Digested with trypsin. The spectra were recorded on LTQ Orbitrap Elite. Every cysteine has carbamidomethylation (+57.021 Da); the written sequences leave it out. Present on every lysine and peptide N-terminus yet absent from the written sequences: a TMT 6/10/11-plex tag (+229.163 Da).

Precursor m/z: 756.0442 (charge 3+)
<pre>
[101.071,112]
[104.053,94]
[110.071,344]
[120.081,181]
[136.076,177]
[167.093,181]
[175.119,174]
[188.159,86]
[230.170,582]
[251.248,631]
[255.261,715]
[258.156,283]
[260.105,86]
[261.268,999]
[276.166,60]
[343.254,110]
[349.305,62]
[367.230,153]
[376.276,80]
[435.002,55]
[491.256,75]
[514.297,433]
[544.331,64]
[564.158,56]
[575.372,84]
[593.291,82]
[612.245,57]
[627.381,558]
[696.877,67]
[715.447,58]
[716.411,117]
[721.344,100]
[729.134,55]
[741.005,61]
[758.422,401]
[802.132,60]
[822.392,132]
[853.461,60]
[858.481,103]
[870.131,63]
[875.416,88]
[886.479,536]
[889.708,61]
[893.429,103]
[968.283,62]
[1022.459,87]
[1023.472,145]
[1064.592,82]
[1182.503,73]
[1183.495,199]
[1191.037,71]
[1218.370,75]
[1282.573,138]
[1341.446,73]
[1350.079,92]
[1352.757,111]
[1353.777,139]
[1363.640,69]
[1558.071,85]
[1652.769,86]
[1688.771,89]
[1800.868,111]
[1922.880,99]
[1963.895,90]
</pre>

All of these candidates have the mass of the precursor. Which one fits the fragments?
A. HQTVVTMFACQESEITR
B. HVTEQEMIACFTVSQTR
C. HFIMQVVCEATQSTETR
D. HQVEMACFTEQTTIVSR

Option: C; peptide: HFIMQVVCEATQSTETR.

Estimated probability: 99%
Labelled peaks: 175.119 y1 | 276.166 y2 | 593.291 y5 | 721.344 y6 | 822.392 y7 | 893.429 y8 | 1182.503 y10 | 367.230 b1 | 514.297 b2 | 627.381 b3 | 758.422 b4 | 886.479 b5 | 258.156 y2-H2O | 875.416 y8-H2O | 858.481 a5 | 101.071 immonium Q | 104.053 immonium M | 110.071 immonium H | 120.081 immonium F | 230.170 whole tag